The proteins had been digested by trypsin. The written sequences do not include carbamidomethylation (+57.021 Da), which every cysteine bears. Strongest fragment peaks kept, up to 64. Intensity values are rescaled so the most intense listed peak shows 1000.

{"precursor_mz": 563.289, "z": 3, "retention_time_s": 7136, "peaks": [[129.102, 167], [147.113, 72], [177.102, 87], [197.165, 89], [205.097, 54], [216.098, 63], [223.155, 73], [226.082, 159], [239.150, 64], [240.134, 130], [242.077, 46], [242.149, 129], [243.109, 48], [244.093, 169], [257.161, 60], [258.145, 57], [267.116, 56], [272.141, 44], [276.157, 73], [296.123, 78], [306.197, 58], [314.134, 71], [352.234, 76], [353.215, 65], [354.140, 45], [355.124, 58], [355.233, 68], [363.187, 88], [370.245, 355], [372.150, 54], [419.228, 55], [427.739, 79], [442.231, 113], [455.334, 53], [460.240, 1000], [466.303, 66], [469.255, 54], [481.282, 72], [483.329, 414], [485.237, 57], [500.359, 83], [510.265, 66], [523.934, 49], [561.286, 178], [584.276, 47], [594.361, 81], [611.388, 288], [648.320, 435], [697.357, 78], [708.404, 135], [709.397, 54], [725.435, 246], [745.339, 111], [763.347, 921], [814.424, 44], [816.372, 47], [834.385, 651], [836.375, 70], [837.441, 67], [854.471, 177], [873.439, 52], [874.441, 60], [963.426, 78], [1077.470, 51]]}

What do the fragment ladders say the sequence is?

Since the precursor at m/z 563.289 has charge 3+, its neutral mass is 1686.845 Da.

y-ion ladder, read starting at the C-terminus, from H2O plus a proton (19.018):
y1 147.113: +128.095 = K
y2 276.157: +129.044 = E
y3 363.187: +87.030 = S
y4 460.240: +97.053 = P
y5 561.286: +101.046 = T
y6 648.320: +87.034 = S
y7 763.347: +115.027 = D
y8 834.385: +71.038 = A
y9 963.426: +129.041 = E
y10 1077.470: +114.044 = N
MH+ - last y ion: 610.38 = a stretch that the mass alone does not identify

b-ion series, N-terminus onward, starting at 1.007 (a proton):
b2 257.161: +256.154 = a gap consistent with K + Q
b3 370.245: +113.084 = L/I
b4 483.329: +113.084 = L/I
b5 611.388: +128.059 = Q
b6 725.435: +114.047 = N
b7 854.471: +129.036 = E

Result: [256.154 Da]LLQNEADSTPSEK, incomplete where a mass is shown. L = Leu or Ile.

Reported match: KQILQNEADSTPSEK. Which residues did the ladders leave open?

KQ accounts for the 256.154 gap (calc. 256.154).
Total: 1686.842 Da calculated, 1686.845 Da from the precursor.

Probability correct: 99%
Explained peaks:
mz,ion
129.102,y1-18
147.113,y1
216.098,NE-28 internal
226.082,NE-18 internal
239.150,b2-18
240.134,b2-17
242.149,QI internal
243.109,QN internal
244.093,NE internal
257.161,b2
258.145,y2-18
272.141,y5-18(2+)
276.157,y2
296.123,PSE-18 internal
306.197,b5(2+)
314.134,PSE internal
352.234,b3-18
353.215,b3-17
354.140,QNE-18 internal
355.233,QIL internal
363.187,y3
370.245,b3
372.150,QNE internal
419.228,b7-17(2+)
427.739,b7(2+)
442.231,y4-18
455.334,a4
460.240,y4
466.303,b4-17
483.329,b4
485.237,LQNE internal
561.286,y5
594.361,b5-17
611.388,b5
648.320,y6
708.404,b6-17
725.435,b6
745.339,y7-18
763.347,y7
816.372,y8-18
834.385,y8
837.441,b7-17
854.471,b7
963.426,y9
1077.470,y10